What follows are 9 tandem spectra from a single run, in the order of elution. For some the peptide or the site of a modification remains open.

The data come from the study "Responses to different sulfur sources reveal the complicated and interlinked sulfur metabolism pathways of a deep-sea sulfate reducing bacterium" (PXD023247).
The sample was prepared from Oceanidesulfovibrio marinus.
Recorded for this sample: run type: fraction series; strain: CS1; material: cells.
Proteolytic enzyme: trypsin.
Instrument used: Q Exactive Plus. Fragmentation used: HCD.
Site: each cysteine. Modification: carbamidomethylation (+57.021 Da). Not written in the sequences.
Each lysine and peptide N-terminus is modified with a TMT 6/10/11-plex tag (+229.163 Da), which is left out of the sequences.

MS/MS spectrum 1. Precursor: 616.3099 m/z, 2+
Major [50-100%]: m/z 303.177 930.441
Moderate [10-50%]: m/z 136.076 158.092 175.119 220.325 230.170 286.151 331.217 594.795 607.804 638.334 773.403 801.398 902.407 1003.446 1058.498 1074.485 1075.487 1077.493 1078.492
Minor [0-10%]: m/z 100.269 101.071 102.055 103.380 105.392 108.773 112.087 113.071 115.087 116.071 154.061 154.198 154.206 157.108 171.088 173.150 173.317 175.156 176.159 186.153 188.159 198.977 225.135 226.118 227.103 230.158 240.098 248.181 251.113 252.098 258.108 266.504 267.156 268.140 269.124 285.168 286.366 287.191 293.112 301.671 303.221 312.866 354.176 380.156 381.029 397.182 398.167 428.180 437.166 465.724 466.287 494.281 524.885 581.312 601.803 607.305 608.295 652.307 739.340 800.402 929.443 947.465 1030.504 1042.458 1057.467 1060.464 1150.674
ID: no confident match
Observed mass: 1230.605 Da

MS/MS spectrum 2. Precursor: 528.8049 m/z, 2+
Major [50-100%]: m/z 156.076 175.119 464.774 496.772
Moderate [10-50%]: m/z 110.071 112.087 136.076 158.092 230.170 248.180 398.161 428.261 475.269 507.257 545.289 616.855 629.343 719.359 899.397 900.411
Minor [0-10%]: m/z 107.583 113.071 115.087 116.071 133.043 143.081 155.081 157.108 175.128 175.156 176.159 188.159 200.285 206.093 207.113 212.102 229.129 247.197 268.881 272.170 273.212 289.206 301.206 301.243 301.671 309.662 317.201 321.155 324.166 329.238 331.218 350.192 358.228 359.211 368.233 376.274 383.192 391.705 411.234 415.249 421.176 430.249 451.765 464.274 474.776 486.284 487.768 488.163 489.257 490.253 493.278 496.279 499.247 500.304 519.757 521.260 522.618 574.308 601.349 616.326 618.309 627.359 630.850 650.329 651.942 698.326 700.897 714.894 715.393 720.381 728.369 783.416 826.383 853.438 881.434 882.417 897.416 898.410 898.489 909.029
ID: VNGEPGVR (tentative)
Observed mass: 1055.595 Da
Fragment assignments: 112.09 imm. R-NH3; 157.11 y1-H2O; 158.09 y1-NH3; 175.12 y1; 230.17 whole tag; 301.24 a1; 329.24 b1; 383.19 EPGV internal; 411.23 y4-NH3; 428.26 y4; 500.30 b3; 601.35 a4; 629.34 b4; 728.37 y7; 783.42 b6

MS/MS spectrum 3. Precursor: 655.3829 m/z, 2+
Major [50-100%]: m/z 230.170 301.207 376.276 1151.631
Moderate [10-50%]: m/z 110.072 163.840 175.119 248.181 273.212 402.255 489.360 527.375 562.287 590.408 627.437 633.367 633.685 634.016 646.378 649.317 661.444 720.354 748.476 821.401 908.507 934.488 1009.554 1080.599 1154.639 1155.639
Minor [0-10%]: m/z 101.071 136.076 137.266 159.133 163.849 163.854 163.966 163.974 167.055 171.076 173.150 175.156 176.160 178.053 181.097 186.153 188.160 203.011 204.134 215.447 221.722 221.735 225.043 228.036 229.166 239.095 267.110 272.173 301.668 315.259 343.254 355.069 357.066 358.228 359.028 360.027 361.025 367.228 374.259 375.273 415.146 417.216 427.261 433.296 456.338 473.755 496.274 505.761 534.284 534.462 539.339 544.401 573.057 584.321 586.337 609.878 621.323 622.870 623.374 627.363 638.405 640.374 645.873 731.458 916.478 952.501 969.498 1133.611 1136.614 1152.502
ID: not identified
Observed mass: 1308.751 Da

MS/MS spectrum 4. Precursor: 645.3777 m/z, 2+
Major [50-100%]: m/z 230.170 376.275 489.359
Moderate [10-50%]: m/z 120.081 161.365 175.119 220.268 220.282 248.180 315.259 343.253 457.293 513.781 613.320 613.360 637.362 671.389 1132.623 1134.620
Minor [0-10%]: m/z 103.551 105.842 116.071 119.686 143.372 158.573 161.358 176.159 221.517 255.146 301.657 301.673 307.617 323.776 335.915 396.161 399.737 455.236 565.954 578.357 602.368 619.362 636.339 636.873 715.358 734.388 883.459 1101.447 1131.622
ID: LNVDENK (tentative)
Observed mass: 1288.741 Da
Fragment assignments: 230.17 whole tag; 315.26 a1; 343.25 b1; 376.28 y1; 457.29 b2; 619.36 y3; 671.39 b4; 734.39 y4

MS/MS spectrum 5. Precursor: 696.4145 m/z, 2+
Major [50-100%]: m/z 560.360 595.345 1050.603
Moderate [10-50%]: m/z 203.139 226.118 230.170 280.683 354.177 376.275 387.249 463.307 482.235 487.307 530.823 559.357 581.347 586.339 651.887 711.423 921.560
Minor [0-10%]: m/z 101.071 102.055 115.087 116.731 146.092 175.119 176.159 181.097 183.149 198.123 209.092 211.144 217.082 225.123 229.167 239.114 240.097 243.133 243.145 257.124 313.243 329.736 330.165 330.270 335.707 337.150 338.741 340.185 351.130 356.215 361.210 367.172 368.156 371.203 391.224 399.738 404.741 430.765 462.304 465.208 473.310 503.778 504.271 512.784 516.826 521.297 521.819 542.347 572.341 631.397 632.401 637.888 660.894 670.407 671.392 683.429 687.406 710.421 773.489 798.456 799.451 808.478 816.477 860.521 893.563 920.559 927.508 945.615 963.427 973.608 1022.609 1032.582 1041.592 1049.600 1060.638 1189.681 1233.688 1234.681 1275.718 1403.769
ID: KADSLSELA (tentative)
Observed mass: 1390.814 Da
Fragment assignments: 102.06 imm. E; 203.14 y2; 230.17 whole tag; 330.17 LSE internal; 430.77 b4++; 487.31 b5++; 521.82 b6-H2O++; 530.82 b6++; 586.34 b7-H2O++; 595.35 b7++; 651.89 b8++; 687.41 precursor-H2O++; 773.49 b3; 860.52 b4; 945.62 a5; 973.61 b5; 1060.64 b6; 1189.68 b7

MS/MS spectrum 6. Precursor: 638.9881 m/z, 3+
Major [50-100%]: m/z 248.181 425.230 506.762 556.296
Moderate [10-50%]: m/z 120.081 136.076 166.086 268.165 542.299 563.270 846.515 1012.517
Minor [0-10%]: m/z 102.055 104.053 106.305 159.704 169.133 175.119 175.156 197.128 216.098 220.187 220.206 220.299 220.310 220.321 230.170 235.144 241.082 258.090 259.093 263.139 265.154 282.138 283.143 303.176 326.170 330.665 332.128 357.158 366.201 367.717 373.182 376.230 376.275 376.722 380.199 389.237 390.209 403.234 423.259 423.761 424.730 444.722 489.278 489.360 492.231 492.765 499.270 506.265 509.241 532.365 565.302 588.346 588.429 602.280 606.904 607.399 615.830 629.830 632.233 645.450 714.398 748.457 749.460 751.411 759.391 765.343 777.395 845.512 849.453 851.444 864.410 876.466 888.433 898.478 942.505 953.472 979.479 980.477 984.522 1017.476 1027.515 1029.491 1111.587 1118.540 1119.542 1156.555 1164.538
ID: not identified
Observed mass: 1913.942 Da

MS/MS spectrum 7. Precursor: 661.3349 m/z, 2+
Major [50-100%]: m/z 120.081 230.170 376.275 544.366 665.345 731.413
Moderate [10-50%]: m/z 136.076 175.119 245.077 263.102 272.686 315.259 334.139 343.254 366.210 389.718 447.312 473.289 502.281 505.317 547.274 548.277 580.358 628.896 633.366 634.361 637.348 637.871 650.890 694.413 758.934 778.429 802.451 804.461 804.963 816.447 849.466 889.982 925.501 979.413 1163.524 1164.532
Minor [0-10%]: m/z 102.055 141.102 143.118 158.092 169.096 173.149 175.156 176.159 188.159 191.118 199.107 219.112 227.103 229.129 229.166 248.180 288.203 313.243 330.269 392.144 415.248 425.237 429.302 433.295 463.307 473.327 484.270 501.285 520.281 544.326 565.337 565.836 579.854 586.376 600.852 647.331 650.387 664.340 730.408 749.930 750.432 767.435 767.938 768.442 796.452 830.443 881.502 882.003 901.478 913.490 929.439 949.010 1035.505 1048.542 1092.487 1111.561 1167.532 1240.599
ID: no reliable match
Observed mass: 1320.655 Da

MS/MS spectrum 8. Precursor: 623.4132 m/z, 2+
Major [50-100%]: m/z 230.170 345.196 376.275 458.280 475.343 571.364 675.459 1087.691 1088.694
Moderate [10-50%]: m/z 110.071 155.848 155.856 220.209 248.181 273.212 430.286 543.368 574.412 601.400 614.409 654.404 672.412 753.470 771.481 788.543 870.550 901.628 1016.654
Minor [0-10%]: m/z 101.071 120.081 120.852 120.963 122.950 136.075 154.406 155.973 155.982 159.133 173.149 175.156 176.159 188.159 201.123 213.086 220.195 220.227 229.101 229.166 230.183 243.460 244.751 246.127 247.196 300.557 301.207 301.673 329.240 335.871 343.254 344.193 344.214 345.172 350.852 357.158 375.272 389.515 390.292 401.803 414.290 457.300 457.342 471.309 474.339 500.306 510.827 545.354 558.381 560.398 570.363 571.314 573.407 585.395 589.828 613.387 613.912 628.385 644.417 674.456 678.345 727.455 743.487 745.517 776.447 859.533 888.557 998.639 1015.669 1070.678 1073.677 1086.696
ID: DLLTVVK (good)
Modified residues: only the fixed ones
Calculated monoisotopic mass: 1244.8110 Da
Mass error: +0.7 ppm
Backbone bonds with an ion: 6 of 6
Observed mass: 1244.812 Da
Fragment assignments: 201.12 TV internal; 230.17 whole tag; 345.20 b1; 376.28 y1; 430.29 a2; 458.28 b2; 475.34 y2; 543.37 a3; 571.36 b3; 574.41 y3; 614.41 precursor-H2O++; 644.42 a4; 654.40 b4-H2O; 672.41 b4; 675.46 y4; 743.49 a5; 753.47 b5-H2O; 771.48 b5; 788.54 y5; 870.55 b6; 901.63 y6

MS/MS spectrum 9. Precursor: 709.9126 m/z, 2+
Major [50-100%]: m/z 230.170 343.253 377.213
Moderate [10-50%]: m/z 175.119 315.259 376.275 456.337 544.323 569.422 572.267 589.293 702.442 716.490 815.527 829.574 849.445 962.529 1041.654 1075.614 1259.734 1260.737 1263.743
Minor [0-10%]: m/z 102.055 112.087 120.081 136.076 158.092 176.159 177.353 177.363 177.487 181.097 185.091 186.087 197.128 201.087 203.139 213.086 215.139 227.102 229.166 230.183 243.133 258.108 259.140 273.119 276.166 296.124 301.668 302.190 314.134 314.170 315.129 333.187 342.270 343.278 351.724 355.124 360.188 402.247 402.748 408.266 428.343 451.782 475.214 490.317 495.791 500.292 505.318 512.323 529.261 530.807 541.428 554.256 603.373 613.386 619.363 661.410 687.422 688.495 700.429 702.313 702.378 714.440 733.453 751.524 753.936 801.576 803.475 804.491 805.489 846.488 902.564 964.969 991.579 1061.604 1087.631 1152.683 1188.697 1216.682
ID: LIM(ox)VLSNAEIA (good)
Modified residues: oxidation on M3
Calculated monoisotopic mass: 1417.8053 Da
Mass error: +3.7 ppm
Backbone bonds with an ion: 8 of 10
Observed mass: 1417.811 Da
Fragment assignments: 102.06 imm. E; 203.14 y2; 230.17 whole tag; 273.12 SNA internal; 314.17 y3-H2O; 315.13 NAE internal; 315.26 a1; 343.25 b1; 428.34 a2; 456.34 b2; 603.37 b3; 702.44 b4; 751.52 b5-CH4SO; 815.53 b5; 902.56 b6; 1087.63 b8; 1152.68 b9-CH4SO; 1216.68 b9